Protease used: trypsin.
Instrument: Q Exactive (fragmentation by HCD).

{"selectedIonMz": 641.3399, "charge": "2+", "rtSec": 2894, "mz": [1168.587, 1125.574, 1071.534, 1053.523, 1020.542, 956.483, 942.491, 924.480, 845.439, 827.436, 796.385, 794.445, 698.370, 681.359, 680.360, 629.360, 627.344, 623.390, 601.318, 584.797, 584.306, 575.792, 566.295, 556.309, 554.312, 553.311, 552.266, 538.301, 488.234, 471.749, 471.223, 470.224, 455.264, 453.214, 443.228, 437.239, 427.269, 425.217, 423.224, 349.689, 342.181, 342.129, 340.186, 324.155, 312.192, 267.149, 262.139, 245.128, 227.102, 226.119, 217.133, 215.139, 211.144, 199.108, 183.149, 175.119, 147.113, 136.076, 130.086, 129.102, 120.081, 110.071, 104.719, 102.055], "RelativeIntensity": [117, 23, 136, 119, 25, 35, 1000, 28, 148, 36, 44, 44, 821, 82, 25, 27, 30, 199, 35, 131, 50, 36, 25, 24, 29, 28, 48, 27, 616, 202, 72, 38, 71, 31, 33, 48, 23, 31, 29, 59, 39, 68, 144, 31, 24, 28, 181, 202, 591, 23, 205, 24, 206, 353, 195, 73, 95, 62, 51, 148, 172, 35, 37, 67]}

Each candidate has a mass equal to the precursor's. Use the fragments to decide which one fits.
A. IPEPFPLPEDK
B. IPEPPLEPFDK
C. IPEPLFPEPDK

Option A, IPEPFPLPEDK.

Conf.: very high
Labelled peaks: {"Imm-E": 102.055, "Imm-F": 120.081, "y1-H2O": 129.102, "y1-NH3": 130.086, "y1": 147.113, "a2": 183.149, "int. PE-CO": 199.108, "b2": 211.144, "int. PF-CO": 217.133, "int. PE": 227.102, "int. PF": 245.128, "y2": 262.139, "a3": 312.192, "int. PEP": 324.155, "b3": 340.186, "int. PED": 342.129, "int. PFP": 342.181, "y6++": 349.689, "y7++": 423.224, "b4": 437.239, "int. PFPL": 455.264, "y4-H2O": 470.224, "int. PEPF": 471.223, "y8++": 471.749, "y4": 488.234, "int. PLPED": 552.266, "a5": 556.309, "b5-H2O": 566.295, "y10-H2O++": 575.792, "b5": 584.306, "y10++": 584.797, "y5": 601.318, "y6-H2O": 680.360, "b6": 681.359, "y6": 698.370, "b7": 794.445, "y7-H2O": 827.436, "y7": 845.439, "y8-H2O": 924.480, "y8": 942.491, "b9": 1020.542, "y9-H2O": 1053.523, "y9": 1071.534, "y10": 1168.587}